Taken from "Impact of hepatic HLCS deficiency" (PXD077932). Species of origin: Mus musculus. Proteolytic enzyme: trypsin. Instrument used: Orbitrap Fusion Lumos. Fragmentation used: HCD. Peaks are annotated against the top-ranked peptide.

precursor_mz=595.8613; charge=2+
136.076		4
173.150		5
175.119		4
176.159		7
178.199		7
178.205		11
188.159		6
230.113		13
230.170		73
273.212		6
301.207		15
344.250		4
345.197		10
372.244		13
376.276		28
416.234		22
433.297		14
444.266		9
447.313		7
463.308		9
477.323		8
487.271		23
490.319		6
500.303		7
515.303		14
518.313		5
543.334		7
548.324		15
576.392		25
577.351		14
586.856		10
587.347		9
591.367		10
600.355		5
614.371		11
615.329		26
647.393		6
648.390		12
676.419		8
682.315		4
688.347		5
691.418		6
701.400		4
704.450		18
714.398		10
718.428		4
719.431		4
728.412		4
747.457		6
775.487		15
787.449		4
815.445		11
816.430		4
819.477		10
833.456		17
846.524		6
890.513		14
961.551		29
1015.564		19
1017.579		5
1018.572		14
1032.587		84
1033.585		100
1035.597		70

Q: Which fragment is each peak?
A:
376.276  y_1
463.308  y_2
591.367  y_3
704.450  y_4
775.487  y_5
890.513  y_6
301.207  b_1
416.234  b_2
487.271  b_3
600.355  b_4
728.412  b_5
815.445  b_6
273.212  a_1
787.449  a_6
586.856  parent-H2O^2+
587.347  parent-NH3^2+
230.170  cleaved tag

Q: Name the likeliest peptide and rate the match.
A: [TMT6plex]-ADAIQSK[TMT6plex] 0.99

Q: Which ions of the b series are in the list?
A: b1, b2, b3, b4, b5 and b6.